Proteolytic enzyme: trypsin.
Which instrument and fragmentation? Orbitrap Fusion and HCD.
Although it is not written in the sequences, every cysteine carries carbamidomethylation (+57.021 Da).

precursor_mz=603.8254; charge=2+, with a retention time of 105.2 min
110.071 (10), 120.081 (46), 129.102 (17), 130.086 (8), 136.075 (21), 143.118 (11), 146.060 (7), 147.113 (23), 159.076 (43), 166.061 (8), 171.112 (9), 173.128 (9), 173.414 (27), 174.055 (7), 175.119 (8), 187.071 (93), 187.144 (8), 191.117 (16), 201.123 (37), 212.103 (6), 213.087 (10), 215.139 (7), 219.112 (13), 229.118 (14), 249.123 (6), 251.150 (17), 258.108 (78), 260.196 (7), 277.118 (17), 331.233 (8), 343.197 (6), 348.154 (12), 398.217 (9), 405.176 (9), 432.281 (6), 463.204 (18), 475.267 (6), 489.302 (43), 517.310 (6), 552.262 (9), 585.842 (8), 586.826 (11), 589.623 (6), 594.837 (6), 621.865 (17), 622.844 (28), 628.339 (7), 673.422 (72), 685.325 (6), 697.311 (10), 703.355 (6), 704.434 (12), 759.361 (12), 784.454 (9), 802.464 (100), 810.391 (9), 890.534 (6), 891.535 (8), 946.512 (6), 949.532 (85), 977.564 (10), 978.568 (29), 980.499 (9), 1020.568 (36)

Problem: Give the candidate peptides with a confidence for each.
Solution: DAAFEALGTALK
Posterior probability: 0.99
Runners-up: none

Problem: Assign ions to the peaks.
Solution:
imm(F): 120.08
y1-H2O: 129.10
y1-NH3: 130.09
internal LG-CO: 143.12
y1: 147.11
a2: 159.08
internal LG: 171.11
b2: 187.07
internal AF-CO: 191.12
internal AF: 219.11
internal FE-CO: 249.12
b3: 258.11
y2: 260.20
internal FE: 277.12
y3: 331.23
internal ALGT: 343.20
internal AFE: 348.15
b4: 405.18
y4: 432.28
y9++: 475.27
y5: 489.30
y7: 673.42
y8-H2O: 784.45
y8: 802.46
y9: 949.53
y10: 1020.57

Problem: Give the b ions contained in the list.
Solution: b2, b3 and b4.

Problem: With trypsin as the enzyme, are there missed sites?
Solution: No site was missed.